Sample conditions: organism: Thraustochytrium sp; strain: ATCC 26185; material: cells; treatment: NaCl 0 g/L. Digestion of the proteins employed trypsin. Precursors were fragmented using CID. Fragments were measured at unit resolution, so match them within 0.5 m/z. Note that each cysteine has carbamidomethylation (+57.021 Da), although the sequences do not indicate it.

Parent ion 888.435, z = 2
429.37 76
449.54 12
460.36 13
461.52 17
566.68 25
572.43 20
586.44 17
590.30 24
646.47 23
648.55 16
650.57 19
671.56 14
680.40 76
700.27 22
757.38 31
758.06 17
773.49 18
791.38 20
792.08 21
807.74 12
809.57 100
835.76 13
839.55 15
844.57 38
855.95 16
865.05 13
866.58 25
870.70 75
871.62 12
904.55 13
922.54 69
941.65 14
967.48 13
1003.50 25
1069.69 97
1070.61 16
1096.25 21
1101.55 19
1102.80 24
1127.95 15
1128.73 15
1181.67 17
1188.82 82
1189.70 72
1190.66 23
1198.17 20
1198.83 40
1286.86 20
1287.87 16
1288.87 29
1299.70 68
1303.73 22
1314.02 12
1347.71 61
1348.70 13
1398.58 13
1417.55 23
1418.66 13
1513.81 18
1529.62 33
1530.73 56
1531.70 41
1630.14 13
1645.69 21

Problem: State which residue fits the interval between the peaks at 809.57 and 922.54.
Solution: The match is leucine or isoleucine (L/I): gap 112.97, residue mass 113.08.

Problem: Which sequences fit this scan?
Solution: VYDVTEFLENHPGGAK, probability 0.99

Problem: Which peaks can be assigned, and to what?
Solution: 429.37 -> y5, 680.40 -> y7, 809.57 -> y8, 922.54 -> y9, 1069.69 -> y10, 1198.83 -> y11, 1299.70 -> y12, 650.57 -> y12^2, 1513.81 -> y14, 757.38 -> y14^2, 967.48 -> b8, 1347.71 -> b11, 904.55 -> y9-18, 1181.67 -> y11-17, 1070.61 -> y10 M+1, 1348.70 -> b11 M+1

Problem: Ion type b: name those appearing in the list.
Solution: b8 and b11.

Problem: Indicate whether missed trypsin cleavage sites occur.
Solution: The peptide contains none.

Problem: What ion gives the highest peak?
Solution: You are looking at y8 at m/z 809.57, which corresponds to the last 8 residues (ENHPGGAK), charge 1+.

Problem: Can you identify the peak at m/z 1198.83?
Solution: For m/z 1198.83, the assignment is y11: the last 11 residues (EFLENHPGGAK), charge 1+.